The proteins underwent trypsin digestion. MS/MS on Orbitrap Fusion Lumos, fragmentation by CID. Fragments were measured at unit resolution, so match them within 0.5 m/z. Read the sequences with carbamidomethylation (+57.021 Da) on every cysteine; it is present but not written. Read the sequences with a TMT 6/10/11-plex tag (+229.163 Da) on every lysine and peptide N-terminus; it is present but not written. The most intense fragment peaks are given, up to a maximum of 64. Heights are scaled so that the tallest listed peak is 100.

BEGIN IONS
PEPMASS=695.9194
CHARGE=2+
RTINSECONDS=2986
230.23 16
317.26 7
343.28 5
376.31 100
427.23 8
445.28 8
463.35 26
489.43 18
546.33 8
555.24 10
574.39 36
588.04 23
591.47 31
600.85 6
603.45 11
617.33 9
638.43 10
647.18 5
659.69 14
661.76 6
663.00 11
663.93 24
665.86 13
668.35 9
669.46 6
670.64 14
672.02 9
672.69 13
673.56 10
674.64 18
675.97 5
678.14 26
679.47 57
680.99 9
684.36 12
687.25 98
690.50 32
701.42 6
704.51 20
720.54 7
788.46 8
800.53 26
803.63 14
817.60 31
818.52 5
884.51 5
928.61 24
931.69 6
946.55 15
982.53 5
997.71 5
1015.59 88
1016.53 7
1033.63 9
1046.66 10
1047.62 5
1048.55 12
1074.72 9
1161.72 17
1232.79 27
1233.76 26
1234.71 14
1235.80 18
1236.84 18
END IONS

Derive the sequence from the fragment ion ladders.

Precursor neutral mass is 1389.824 Da (m/z 695.9194, charge state 2+).

Start at 19.018 (water plus a proton) and follow the y series from the C-terminus:
y1 376.31: +357.29 = K(+229.16)
y2 463.35: +87.04 = S
y3 591.47: +128.12 = Q
y4 704.51: +113.04 = L/I
y5 817.60: +113.09 = L/I
y6 946.55: +128.95 = E
y7 1074.72: +128.17 = Q
MH+ exceeds the last y ion by 316.11, corresponding to S with the terminal +229.16

From a start of one proton (1.007), the b ions read from the N-terminal end:
b1 317.26: +316.25 = S with the terminal +229.16
b2 445.28: +128.02 = Q
b3 574.39: +129.11 = E
b5 800.53: +226.14 = a gap (could be E + P, or L/I + L/I, in either order)
b6 928.61: +128.08 = Q
b7 1015.59: +86.98 = S
How far from the last b ion to MH+ minus water? 357.23 = K(+229.16)

The spectrum is assigned to SQELLQSK, calculated mass 1389.823 Da. The masses do not tell L from I, so that choice is not read from the ladders.

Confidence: 99%
Ions assigned:
317.26: b1
376.31: y1
427.23: b2-H2O
445.28: b2
463.35: y2
546.33: a3
574.39: b3
591.47: y3
687.25: prec-H2O++
704.51: y4
800.53: b5
817.60: y5
818.52: y5 13C
928.61: b6
946.55: y6
997.71: b7-H2O
1015.59: b7
1016.53: b7 13C
1074.72: y7